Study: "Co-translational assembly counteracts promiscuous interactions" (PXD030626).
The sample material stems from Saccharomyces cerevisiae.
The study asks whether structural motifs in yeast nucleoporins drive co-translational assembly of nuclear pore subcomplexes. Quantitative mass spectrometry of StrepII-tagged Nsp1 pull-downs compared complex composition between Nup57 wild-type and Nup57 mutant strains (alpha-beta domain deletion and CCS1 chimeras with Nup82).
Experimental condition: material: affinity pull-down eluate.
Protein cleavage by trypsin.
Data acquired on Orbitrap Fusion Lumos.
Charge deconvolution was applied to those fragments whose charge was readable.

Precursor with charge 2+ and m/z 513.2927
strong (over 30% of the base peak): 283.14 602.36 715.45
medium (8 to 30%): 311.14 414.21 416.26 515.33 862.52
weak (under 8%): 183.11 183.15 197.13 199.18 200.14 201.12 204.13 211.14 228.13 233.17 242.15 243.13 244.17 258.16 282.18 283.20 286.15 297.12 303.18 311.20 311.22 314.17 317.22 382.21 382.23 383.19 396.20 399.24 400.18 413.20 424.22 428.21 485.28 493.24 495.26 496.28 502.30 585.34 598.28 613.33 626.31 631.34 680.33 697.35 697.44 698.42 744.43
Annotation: {"y2 +QR": 303.18, "y3 +I": 416.26, "y4 +V": 515.33, "y5 +S": 602.36, "y6 +L": 715.45, "y7 +F": 862.52, "b2 +YF": 311.14, "b3 +L": 424.22, "y2-NH3": 286.15, "y3-NH3": 399.24, "y5-NH3": 585.34, "y6-H2O": 697.44, "y6-NH3": 698.42, "b4-H2O": 493.24, "a2": 283.14, "internal-LS-H2O": 183.11, "internal-LS": 201.12, "internal-IQ": 242.15}
Likeliest peptide: YFLSVIQR
Confidence in the match: 99%
PTMs: none; Chemical formula: C49H76N12O12; Intensity explained: 76%; Bond coverage: 6 of 7; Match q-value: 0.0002; Neutral mass: 1024.571 Da